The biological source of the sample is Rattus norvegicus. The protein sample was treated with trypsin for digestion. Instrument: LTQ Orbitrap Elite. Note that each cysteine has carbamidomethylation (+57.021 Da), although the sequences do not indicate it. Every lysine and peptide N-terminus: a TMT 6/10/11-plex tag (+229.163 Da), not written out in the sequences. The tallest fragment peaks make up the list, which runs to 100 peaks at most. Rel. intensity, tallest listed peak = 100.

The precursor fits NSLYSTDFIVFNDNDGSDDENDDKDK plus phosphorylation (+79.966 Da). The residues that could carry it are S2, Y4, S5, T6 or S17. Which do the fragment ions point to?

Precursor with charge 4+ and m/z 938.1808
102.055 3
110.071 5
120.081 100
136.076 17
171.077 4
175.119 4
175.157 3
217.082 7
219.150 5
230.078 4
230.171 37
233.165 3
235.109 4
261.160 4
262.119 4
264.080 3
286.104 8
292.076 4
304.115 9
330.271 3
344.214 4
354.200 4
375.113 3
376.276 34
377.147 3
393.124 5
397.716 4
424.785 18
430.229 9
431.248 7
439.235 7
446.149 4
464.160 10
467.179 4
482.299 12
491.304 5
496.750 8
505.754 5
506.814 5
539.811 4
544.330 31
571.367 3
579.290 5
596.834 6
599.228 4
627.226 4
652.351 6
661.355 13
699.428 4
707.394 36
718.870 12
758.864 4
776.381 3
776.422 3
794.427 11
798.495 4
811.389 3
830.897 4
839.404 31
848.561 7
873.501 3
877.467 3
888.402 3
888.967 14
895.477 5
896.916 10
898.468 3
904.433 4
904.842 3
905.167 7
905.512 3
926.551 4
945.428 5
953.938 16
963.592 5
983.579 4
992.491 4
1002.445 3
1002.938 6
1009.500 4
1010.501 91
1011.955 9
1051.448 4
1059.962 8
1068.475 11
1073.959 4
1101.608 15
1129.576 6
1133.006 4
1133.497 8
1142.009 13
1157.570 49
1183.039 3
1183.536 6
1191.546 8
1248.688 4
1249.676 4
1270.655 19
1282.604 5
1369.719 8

S17 is the modified position, so the peptide reads NSLYSTDFIVFNDNDGS(ph)DDENDDKDK. Supporting ion data: b7+ at 1010.501, b8+ at 1157.570 and b9+ at 1270.655. Fit: S17, not T6. The fragment evidence, b7+ at 1010.501, b8+ at 1157.570 and b9+ at 1270.655, agrees with S17 but not with S5. There is a fit between b4+ at 707.394, b7+ at 1010.501 and b8+ at 1157.570 and S17, and none between b4+ at 707.394, b7+ at 1010.501 and b8+ at 1157.570 and Y4.

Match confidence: 0.99
Labelled peaks: 376.28 y1+ +K, 491.30 y2+ +D, 848.56 y3+ +K, 424.79 y3++, 963.59 y4+ +D, 482.30 y4++, 539.81 y5++ +D, 596.83 y6++ +N, 661.36 y7++ +E, 718.87 y8++ +D, 776.38 y9++ +D, 344.21 b1+ +N, 431.25 b2+ +S, 544.33 b3+ +L, 707.39 b4+ +Y, 794.43 b5+ +S, 895.48 b6+ +T, 1010.50 b7+ +D, 1157.57 b8+ +F, 1270.66 b9+ +I, 1369.72 b10+ +V, 652.35 y7-H2O++, 839.40 y11-H3PO4++, 896.92 y12-H3PO4++, 953.94 y13-H3PO4++, 1068.48 y15-H3PO4++, 1142.01 y16-H3PO4++, 1191.55 y17-H3PO4++, 776.42 b5-H2O+, 877.47 b6-H2O+, 992.49 b7-H2O+, 1129.58 a8+, 217.08 int. TD, 230.08 int. ND, 233.17 int. FI-CO, 261.16 int. FI, 262.12 int. FN, 286.10 int. STD-H2O, 304.12 int. STD, 377.15 int. FND, 467.18 int. YSTD, 102.06 Imm-E, 120.08 Imm-F, 136.08 Imm-Y, 230.17 whole tag